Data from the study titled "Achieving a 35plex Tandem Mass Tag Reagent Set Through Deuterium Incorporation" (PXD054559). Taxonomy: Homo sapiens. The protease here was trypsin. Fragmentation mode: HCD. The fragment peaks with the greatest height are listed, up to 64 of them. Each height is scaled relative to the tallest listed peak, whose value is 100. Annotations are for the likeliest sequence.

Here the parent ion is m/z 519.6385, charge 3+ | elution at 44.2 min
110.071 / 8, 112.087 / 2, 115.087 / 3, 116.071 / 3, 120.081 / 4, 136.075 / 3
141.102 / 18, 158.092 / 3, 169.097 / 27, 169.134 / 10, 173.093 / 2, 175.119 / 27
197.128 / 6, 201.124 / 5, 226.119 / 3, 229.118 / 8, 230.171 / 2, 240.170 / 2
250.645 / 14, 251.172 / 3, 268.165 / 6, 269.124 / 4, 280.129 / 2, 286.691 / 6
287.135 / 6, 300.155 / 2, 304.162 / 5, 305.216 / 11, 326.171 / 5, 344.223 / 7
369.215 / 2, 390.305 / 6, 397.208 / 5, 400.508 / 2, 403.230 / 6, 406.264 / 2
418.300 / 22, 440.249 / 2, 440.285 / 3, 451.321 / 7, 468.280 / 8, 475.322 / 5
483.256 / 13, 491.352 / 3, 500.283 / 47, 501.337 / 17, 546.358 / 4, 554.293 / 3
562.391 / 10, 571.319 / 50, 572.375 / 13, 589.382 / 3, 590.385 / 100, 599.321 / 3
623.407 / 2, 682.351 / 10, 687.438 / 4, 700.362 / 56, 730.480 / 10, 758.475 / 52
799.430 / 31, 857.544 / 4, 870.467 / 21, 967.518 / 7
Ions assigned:
- y1+, 175.119
- y2+, 304.162
- y3+, 403.230
- y4+, 500.283
- y4++, 250.645
- y5+, 571.319
- y6+, 700.362
- y7+, 799.430
- y8+, 870.467
- y9+, 967.518
- b1+, 418.300
- b3+, 590.385
- b4+, 687.438
- b5+, 758.475
- b6+, 857.544
- y1-NH3+, 158.092
- y2-NH3+, 287.135
- y4-NH3+, 483.256
- y5-NH3+, 554.293
- y6-H2O+, 682.351
- b2-H2O+, 501.337
- b3-H2O+, 572.375
- a1+, 390.305
- a2+, 491.352
- a3+, 562.391
- a5+, 730.480
- AP-CO internal, 141.102
- AP internal, 169.097
- PV-CO internal, 169.134
- TA internal, 173.093
- PV internal, 197.128
- VE-CO internal, 201.124
- VE internal, 229.118
- PAV internal, 268.165
- AVE internal, 300.155
- PVE internal, 326.171
- PAVE internal, 397.208
- Imm-R-NH3, 112.087
- intact tag, 305.216
Possible sequences:
#1 [+304.2071]-LTAPAVEAPVER: 99%
PTMs: a TMTpro tag on the N-terminus
Elemental formula: C63[13C]7H118N16[15N]2O21
Monoisotopic mass: 1555.8894 Da
Error: +2.7 ppm
Cleavages seen: 10 of 11
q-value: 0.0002
Species: Homo sapiens
Measured neutral mass: 1555.894 Da
Order not fixed by the main ion series: T2-A3